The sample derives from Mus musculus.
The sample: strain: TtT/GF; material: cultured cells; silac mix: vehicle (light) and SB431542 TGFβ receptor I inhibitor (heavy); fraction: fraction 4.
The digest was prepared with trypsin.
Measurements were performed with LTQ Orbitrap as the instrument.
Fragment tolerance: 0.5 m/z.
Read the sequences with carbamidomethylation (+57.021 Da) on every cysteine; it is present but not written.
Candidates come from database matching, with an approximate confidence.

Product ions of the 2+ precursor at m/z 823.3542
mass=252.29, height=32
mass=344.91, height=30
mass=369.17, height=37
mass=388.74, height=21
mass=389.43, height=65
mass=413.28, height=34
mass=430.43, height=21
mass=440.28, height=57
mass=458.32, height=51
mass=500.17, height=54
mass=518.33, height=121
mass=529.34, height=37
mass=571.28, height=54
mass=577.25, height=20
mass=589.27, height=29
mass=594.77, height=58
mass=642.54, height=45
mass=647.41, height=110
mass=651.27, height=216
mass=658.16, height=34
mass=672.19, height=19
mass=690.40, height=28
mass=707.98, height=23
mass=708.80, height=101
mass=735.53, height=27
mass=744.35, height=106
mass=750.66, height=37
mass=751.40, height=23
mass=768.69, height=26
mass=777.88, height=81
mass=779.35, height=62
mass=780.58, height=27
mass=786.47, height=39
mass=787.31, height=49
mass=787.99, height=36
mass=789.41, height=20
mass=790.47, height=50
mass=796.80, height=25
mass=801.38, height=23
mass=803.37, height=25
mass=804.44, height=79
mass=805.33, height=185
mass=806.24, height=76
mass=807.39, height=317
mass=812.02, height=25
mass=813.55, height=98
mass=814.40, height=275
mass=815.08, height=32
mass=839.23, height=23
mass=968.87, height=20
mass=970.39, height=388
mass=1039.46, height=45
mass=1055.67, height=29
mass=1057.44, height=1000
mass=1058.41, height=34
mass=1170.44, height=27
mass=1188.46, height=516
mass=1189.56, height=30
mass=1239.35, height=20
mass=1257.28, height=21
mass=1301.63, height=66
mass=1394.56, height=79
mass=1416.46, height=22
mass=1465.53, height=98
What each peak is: 252.29 is y2 +AR[Label:13C(6)] | 389.43 is y3 +H | 518.33 is y4 +E | 647.41 is y5 +E | 807.39 is y6 +C | 970.39 is y7 +Y | 1057.44 is y8 +S | 529.34 is y8(2+) | 1188.46 is y9 +M | 594.77 is y9(2+) | 1301.63 is y10 +L | 651.27 is y10(2+) | 708.80 is y11(2+) +D | 744.35 is y12(2+) +A | 787.99 is y13(2+) +S | 458.32 is b5 | 589.27 is b6 +M | 839.23 is b8 +SY | 1394.56 is b12 | 1465.53 is b13 +A | 789.41 is y6-H2O | 790.47 is y6-NH3 | 1039.46 is y8-H2O | 1170.44 is y9-H2O | 440.28 is b5-H2O | 571.28 is b6-H2O | 1239.35 is b11-H2O | 814.40 is precursor-H2O(2+) | 1058.41 is y8 13C | 1189.56 is y9 13C
Potential peptides: {"ASADLMSYCEEHAR[Label:13C(6)]": 0.99}
Formula: C60[13C]6H102N20O25S2
Calculated monoisotopic mass: 1644.6968 Da
Precursor error: -1.8 ppm
Cleavages seen: 13 of 13
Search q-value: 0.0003
Protein match: Guanine nucleotide-binding protein G(I)/G(S)/G(O) subunit gamma-12 (Gng12, Q9DAS9)
Location: 35-48
Observed mass: 1644.694 Da